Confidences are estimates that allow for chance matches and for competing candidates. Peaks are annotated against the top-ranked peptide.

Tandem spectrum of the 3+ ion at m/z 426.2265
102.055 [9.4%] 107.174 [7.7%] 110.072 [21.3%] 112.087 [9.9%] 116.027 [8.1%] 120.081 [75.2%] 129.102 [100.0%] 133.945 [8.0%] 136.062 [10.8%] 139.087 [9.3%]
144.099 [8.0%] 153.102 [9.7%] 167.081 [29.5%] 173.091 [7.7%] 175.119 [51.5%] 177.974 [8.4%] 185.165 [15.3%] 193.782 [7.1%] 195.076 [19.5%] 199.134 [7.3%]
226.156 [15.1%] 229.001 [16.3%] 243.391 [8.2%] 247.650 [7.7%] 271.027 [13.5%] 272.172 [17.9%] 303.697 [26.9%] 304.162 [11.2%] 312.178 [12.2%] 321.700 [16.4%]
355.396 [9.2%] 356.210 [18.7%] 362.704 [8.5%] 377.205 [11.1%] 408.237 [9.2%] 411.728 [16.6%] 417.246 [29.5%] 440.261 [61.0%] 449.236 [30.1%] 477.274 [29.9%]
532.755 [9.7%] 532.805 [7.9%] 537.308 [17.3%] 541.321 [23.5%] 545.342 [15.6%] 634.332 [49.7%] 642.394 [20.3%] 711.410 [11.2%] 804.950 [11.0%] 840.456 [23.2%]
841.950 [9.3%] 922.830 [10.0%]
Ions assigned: {"y_1": 175.119, "y_2": 304.162, "y_3": 417.246, "y_4": 545.342, "y_5": 642.394, "y_5^2": 321.700, "b_2": 226.156, "y_6-98": 711.410, "y_6-98^2": 356.210, "y_7-98": 840.456, "y_8-98^2": 477.274, "y_9-98^2": 541.321, "b_5-98": 537.308, "imm(E)": 102.055, "imm(R-17)": 112.087}
Match: PKIES(+79.97)PKLER
Assignment confidence: almost certain, 99%
PTMs: phosphorylation on S5 | Molecular formula: C53H94N15O19P | Cleavages seen: 6 of 9 | Precursor neutral mass: 1275.658 Da | Order not shown by the fragments: P1-K2, I3-S5

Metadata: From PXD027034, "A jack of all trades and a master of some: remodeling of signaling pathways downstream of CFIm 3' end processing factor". Material from Homo sapiens was analysed. Conditions of this sample: material: cultured cells (cell line). Instrument of acquisition: Q Exactive HF.